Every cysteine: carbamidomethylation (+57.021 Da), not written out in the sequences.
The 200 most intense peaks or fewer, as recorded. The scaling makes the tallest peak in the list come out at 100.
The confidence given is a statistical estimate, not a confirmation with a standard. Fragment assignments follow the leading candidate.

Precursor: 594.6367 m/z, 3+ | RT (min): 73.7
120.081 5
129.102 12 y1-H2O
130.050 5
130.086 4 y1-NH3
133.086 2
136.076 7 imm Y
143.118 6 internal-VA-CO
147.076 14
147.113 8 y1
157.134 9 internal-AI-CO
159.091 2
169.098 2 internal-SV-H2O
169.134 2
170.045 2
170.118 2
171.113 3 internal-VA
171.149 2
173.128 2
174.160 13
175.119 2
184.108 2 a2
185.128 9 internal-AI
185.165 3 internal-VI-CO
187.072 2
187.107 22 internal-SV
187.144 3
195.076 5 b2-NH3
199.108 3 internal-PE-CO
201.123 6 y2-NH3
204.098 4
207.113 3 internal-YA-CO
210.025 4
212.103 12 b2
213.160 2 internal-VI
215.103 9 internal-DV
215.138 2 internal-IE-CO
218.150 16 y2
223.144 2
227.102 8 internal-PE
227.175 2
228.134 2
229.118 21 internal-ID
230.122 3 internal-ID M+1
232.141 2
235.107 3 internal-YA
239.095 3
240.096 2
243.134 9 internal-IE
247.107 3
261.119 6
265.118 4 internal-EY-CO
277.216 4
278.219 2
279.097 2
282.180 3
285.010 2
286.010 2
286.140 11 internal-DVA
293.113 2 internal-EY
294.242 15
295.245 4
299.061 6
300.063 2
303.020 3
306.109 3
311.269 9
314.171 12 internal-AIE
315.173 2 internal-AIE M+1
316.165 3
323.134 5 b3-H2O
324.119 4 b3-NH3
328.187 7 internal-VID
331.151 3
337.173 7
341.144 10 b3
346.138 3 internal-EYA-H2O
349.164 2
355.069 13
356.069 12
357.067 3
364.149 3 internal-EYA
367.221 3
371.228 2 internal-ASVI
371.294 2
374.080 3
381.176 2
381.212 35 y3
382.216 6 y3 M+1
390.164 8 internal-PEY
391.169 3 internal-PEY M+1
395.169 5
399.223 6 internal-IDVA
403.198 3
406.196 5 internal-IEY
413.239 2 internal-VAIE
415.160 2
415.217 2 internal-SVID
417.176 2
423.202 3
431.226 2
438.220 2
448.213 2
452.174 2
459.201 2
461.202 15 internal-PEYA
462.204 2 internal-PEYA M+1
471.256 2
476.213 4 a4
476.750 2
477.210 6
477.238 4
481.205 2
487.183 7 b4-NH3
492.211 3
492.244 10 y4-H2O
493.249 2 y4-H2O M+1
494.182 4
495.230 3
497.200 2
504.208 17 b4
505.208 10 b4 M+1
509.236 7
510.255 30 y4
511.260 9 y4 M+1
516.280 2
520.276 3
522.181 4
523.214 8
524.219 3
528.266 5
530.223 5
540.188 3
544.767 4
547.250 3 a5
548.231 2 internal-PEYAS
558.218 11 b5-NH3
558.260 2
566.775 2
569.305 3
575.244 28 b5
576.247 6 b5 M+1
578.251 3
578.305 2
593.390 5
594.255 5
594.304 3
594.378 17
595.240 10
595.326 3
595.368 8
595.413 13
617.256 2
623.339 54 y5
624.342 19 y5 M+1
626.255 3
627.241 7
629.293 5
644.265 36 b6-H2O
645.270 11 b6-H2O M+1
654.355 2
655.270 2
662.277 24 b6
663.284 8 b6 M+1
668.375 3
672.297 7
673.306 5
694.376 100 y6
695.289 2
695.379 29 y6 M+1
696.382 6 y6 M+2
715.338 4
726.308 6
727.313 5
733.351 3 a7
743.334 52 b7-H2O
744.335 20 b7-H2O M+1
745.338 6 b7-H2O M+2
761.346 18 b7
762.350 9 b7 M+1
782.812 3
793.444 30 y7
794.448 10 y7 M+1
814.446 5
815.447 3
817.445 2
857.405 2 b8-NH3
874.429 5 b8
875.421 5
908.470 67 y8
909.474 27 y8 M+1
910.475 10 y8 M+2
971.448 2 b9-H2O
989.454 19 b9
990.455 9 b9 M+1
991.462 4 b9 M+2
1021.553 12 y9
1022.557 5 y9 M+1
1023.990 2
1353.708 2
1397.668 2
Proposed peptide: NPEYASVIDVAIEYAK (99%)
Modifications: none | Formula: C81H124N18O27 | Calculated monoisotopic mass: 1780.8883 Da | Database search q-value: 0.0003 | From protein: Transaldolase (TAL1, Q5A017) | Location: 47-62 | Taxon: Candida albicans | Neutral mass: 1780.888 Da | Order not shown by the fragments: N1-P2

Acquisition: The sample was prepared from Candida albicans. Protease for the digest: trypsin. Instrument | Q Exactive HF.